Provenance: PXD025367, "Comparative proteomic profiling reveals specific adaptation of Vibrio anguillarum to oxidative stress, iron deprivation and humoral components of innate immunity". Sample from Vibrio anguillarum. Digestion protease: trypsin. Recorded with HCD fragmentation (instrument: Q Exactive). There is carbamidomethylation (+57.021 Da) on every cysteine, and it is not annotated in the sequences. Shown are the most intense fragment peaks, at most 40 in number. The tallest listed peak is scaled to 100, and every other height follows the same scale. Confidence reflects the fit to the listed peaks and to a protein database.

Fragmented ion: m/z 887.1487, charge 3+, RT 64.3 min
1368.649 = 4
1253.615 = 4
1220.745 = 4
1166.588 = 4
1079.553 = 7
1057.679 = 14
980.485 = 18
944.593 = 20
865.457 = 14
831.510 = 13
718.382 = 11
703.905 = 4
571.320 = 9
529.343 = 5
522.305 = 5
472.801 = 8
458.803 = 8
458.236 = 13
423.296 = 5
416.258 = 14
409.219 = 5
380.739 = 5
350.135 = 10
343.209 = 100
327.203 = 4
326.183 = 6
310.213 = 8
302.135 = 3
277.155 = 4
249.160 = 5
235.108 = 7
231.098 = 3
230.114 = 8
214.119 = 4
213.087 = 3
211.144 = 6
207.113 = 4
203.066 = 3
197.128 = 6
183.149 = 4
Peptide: LPVLLSHAIIYADSSVDFFLDPAR - 99%
Calculated monoisotopic mass: 2658.4057 Da
Share of listed intensity explained: 90%
Bond coverage: 18 of 23
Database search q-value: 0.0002
Measured neutral mass: 2658.424 Da
Stretches of unproven order: L1-P2, L5-H7, P22-R24
Peak annotations: 343.209 y3 | 458.236 y4 | 571.320 y5 | 718.382 y6 | 865.457 y7 | 980.485 y8 | 1079.553 y9 | 1166.588 y10 | 1253.615 y11 | 1368.649 y12 | 211.144 b2 | 310.213 b3 | 423.296 b4 | 380.739 b7^2 | 831.510 b8 | 416.258 b8^2 | 944.593 b9 | 472.801 b9^2 | 1057.679 b10 | 529.343 b10^2 | 1220.745 b11 | 703.905 b13^2 | 326.183 y3-17 | 277.155 y5-18^2 | 183.149 a2 | 197.128 internal PV | 203.066 internal DS | 207.113 internal YA-28 | 213.087 internal DP | 235.108 internal YA | 302.135 internal SVD | 350.135 internal YAD | 409.219 internal LSHA